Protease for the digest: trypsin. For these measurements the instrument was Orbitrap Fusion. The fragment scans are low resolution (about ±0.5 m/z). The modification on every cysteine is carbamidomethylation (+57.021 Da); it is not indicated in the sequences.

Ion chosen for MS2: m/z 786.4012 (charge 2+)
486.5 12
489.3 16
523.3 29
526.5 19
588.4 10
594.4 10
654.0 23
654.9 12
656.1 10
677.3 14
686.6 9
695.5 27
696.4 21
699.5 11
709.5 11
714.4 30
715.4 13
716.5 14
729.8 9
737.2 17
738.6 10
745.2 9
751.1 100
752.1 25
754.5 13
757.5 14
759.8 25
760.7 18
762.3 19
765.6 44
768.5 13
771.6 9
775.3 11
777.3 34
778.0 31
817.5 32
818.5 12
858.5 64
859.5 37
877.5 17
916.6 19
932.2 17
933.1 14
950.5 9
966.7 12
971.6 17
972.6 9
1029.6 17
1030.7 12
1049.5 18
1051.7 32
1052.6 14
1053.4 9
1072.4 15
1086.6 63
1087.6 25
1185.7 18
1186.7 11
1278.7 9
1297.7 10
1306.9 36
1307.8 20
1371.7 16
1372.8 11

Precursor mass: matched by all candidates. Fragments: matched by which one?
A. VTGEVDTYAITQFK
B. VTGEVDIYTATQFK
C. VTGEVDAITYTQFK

B, VTGEVDIYTATQFK. In terms of matched b and y ions, the counts are 10 for A, 15 for B and 10 for C.

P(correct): 0.99
Assignments:
858.5	y7
1086.6	y9
859.5	y7 iso1
777.3	precursor-H2O^2
714.4	b7
523.3	y4
695.5	y6
1087.6	y9 iso1
1049.5	b10
1185.7	y10
971.6	y8
877.5	b8
1371.7	y12
715.4	b7 iso1
486.5	y8^2 or b5
1186.7	y10 iso1
1372.8	y12 iso1
594.4	y5
1297.7	y11-NH3
686.6	y12^2
972.6	y8 iso1
1278.7	b12